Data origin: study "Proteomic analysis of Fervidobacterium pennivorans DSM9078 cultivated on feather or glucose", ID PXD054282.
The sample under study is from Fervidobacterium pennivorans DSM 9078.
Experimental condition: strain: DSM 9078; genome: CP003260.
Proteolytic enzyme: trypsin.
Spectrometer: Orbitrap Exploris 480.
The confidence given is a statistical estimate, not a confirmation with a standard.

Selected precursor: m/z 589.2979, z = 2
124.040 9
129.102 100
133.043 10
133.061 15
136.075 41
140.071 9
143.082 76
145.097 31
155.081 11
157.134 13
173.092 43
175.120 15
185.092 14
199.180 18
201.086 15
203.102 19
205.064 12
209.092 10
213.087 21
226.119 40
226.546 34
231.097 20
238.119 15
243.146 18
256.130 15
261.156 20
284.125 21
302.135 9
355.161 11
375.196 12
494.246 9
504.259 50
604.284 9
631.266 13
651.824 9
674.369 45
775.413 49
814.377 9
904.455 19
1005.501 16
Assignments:
y1 175.120
y4 504.259
y6 674.369
y7 775.413
y8 904.455
y9 1005.501
b2 173.092
y9-H2O^2+ 494.246
b2-H2O 155.081
b3-H2O 256.130
a2 145.097
Peptide: ATTETGLPTMR, 0.99
Chemical formula: C48H84N14O18S | Calculated mass: 1176.5809 Da | Error: +0.3 ppm | Matched intensity: 33% | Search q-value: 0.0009 | From protein: Uncharacterized protein (Ferpe_1377, H9UD60) | Position in protein: 111-121 | Neutral mass: 1176.581 Da | Order not shown by the fragments: A1-T2, G6-L7, P8-M10